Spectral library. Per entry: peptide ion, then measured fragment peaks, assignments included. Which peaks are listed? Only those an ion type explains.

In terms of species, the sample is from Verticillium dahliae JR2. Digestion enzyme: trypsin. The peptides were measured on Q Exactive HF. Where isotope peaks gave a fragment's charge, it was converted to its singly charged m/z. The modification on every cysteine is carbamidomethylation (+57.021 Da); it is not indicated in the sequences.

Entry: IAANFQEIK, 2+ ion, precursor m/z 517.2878
[84.081,394] imm K-NH3
[86.097,9999] imm L/I
[115.087,222] internal AA-CO
[120.081,851] imm F
[129.103,535] y1-H2O
[130.086,514] y1-NH3
[143.081,196] internal AA
[147.113,1019] y1
[157.134,5078] a2
[185.129,4392] b2
[186.088,468] internal AN
[256.164,510] b3
[257.124,381] internal AAN
[258.108,458] internal QE
[260.197,929] y2
[276.134,626] internal FQ
[371.229,615] y3-H2O
[389.239,497] y3
[405.178,752] internal FQE
[499.286,194] y4-H2O
[500.272,372] y4-NH3
[519.220,498] internal NFQE
[664.369,1310] y5
[761.386,176] y6-NH3
[778.412,1240] y6
[849.448,4697] y7
[920.486,3725] y8
ID confidence: confident, 99%

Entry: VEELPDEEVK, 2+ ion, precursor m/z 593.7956
[86.097,749] imm L/I
[102.055,792] imm E
[129.102,637] y1-H2O
[147.113,471] y1
[201.124,6196] a2
[213.087,684] internal PD
[229.119,6694] b2
[241.081,237] internal EE-H2O
[246.181,596] y2
[259.093,1063] internal EE
[342.129,1142] internal PDE
[357.211,286] y3-H2O
[358.161,3960] b3
[358.674,765] y6^2
[372.176,561] internal EEL
[374.120,199] internal DEE
[375.222,492] y3
[471.172,2641] internal PDEE
[504.267,1429] y4
[570.242,1240] internal PDEEV
[619.292,614] y5
[716.348,9999] y6
[829.433,1921] y7
[940.468,842] y8-H2O
[958.476,2497] y8
[1069.492,285] y9-H2O
[1087.513,680] y9
ID confidence: confident, 99%

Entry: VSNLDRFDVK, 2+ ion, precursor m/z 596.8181
[84.081,2359] imm K-NH3
[86.097,843] imm L/I
[87.056,574] imm N
[129.103,3252] y1-H2O
[130.087,2641] y1-NH3
[147.113,4729] y1
[159.113,917] a2
[187.108,604] b2
[246.182,5351] y2
[301.150,514] b3
[547.279,877] y9^2
[664.372,698] y5
[779.405,840] y6
[875.466,726] y7-NH3
[892.485,569] y7
[947.460,9999] b8
[1006.527,1060] y8
[1046.522,1262] b9
[1093.563,1721] y9
[1192.630,5532] precursor
ID confidence: confident, 99%

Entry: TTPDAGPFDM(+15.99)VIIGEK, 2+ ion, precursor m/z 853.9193
[129.103,1390] y1-H2O
[130.086,5048] y1-NH3
[147.113,1495] y1
[175.107,1931] a2
[203.104,1836] b2
[213.087,9999] internal PD
[284.124,9421] internal PDA
[333.176,8234] y3
[341.144,4201] internal PDAG
[446.261,6958] y4
[468.214,1307] b5-H2O
[559.347,2197] y5
[805.459,1271] y7
[920.473,1680] y8
[1067.553,1286] y9
[1157.613,5670] y11-CH4SO
[1164.596,6942] y10
[1221.604,2470] y11
[1292.644,1967] y12
[1407.674,2035] y13
[1504.734,7559] y14
ID confidence: confident, 99%

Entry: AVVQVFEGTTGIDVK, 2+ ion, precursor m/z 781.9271
[120.081,1612] imm F
[129.103,959] y1-H2O
[143.118,4572] a2
[147.113,1274] y1
[171.113,6450] b2
[200.139,1609] internal VQ-CO
[228.134,8344] internal VQ
[246.181,2009] y2
[270.181,3474] b3
[327.203,2134] internal VVQ
[361.207,1985] y3
[381.213,873] b4-NH3
[398.239,3034] b4
[469.316,391] a5
[497.307,1059] b5
[531.313,1478] y5
[632.362,1361] y6
[790.431,5004] y8
[919.477,2544] y9
[1048.530,460] y10-H2O
[1066.541,9999] y10
[1147.601,494] y11-H2O
[1165.612,5102] y11
[1276.639,1163] y12-NH3
[1293.661,1064] y12
ID confidence: confident, 99%

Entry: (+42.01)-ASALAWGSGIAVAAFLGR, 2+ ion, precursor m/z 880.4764
[183.076,333] b2-H2O
[254.113,3530] b3-H2O
[272.124,8935] b3
[345.223,459] y3
[357.210,304] a4
[385.208,9667] b4
[456.246,5956] b5
[492.289,521] y4
[563.329,612] y5
[634.362,1698] y6
[642.323,1294] b6
[699.346,583] b7
[733.435,1265] y7
[804.475,3203] y8
[917.558,535] y9
[974.572,1691] y10
[1061.609,2778] y11
[1118.630,9999] y12
[1304.703,7328] y13
[1375.743,2727] y14
ID confidence: confident, 99%